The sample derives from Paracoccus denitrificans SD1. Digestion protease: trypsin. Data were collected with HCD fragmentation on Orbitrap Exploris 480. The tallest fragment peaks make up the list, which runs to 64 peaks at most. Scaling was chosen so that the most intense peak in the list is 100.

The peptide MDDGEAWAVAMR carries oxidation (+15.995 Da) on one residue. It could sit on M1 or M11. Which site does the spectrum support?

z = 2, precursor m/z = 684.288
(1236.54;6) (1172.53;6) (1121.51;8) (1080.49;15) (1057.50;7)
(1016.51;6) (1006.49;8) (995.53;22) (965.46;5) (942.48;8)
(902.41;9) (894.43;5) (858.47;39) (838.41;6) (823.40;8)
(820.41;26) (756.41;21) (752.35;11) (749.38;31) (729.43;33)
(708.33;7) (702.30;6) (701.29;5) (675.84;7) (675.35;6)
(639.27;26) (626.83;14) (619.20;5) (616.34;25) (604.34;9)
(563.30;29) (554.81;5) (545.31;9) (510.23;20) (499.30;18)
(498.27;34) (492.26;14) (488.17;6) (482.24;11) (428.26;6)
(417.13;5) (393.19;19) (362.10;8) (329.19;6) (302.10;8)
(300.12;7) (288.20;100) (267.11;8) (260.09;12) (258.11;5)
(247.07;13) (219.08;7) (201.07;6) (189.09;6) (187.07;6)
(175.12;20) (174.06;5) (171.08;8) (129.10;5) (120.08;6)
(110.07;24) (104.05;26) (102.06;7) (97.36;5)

It is M11, and not M1, that fits y5 at 563.30, y6 at 749.38 and y7 at 820.41. So it is M11: MDDGEAWAVAM(+15.99)R.

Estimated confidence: very high, 99%
Ion assignments: 175.12 is y1, 393.19 is y3, 492.26 is y4, 563.30 is y5, 749.38 is y6, 820.41 is y7, 1006.49 is y9, 1121.51 is y10, 247.07 is b2, 362.10 is b3, 619.20 is b6, 329.19 is y3-CH4SO, 428.26 is y4-CH4SO, 499.30 is y5-CH4SO, 756.41 is y7-CH4SO, 942.48 is y9-CH4SO, 1057.50 is y10-CH4SO, 1172.53 is y11-CH4SO, 219.08 is a2, 258.11 is int(GEA), 302.10 is int(DGE), 417.13 is int(DDGE), 102.06 is imm(E), 104.05 is imm(M)
Looks chimeric with: DGSLHEIAAADLR [z=2] - 260.09 is b3, 288.20 is y2, 510.23 is b5, 545.31 is y5, 616.34 is y6, 639.27 is b6, 729.43 is y7, 752.35 is b7, 823.40 is b8, 858.47 is y8, 894.43 is b9, 965.46 is b10, 995.53 is y9, 1080.49 is b11